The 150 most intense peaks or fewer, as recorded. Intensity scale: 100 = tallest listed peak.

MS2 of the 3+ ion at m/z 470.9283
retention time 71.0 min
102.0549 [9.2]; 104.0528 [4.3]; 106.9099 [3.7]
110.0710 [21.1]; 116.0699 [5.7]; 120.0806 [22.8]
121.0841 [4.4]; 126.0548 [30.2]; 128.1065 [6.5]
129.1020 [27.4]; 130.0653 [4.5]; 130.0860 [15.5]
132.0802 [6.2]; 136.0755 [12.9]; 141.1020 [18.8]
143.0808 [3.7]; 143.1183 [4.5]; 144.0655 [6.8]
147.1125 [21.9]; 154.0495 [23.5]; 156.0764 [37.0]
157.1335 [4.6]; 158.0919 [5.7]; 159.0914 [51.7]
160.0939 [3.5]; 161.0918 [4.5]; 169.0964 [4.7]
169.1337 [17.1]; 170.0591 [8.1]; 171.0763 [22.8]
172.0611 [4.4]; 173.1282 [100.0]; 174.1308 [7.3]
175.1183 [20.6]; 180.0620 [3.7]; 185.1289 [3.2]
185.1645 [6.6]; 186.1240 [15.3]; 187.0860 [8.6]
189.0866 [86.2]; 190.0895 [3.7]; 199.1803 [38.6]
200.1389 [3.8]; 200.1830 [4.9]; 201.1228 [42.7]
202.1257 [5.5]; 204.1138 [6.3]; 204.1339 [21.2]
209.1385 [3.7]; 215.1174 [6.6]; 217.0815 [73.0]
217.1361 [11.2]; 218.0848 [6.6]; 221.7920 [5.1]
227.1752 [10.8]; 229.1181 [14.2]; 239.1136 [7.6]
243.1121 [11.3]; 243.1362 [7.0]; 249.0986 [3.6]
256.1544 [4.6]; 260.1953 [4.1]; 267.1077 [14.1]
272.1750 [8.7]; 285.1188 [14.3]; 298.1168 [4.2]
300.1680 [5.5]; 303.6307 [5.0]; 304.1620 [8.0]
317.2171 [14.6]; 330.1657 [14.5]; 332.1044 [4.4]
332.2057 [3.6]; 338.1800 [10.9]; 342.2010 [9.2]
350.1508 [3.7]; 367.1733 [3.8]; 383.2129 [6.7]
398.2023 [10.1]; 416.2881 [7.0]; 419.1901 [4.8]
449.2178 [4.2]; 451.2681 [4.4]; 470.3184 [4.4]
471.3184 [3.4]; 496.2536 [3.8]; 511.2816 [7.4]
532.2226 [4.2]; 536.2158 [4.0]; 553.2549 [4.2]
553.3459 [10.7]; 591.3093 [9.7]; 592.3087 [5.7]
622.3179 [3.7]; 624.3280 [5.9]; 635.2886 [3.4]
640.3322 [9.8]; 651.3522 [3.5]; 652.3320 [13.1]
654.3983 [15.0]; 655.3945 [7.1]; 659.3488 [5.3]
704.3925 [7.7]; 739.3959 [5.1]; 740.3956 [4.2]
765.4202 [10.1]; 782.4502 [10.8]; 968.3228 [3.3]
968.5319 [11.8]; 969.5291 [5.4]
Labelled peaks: 147.11 = y1 +K, 204.13 = y2 +G, 317.22 = y3 +L, 416.29 = y4 +V, 553.35 = y5 +H, 654.40 = y6 +T, 782.45 = y7 +Q, 968.53 = y8 +W, 217.08 = b2 +SE, 330.17 = b3 +L, 129.10 = y1-H2O, 130.09 = y1-NH3, 186.12 = y2-H2O, 765.42 = y7-NH3, 383.21 = y7-NH3++, 624.33 = b11-NH3++, 189.09 = a2, 338.18 = int. THV, 367.17 = int. QTH, 451.27 = int. THVL, 553.25 = int. WQTH, 102.05 = immonium E, 110.07 = immonium H, 159.09 = immonium W, 160.09 = immonium W iso1, 190.09 = a2 iso1, 218.08 = b2 iso1, 969.53 = y8 iso1
First choice: SELLWQTHVLGK
How sure: high
Not ruled out: none in contention
Chemical formula: C65H103N17O18
Intensity explained: 38%
Cleavages seen: 10 of 11
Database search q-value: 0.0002
Observed mass: 1409.763 Da
Order not shown by the fragments: S1-E2

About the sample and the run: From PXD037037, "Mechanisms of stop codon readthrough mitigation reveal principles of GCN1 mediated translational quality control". Species in the dataset: Caenorhabditis elegans and Homo sapiens. Peptides were generated by digestion with trypsin. The instrument in this experiment was Q Exactive HF; ions were fragmented by HCD.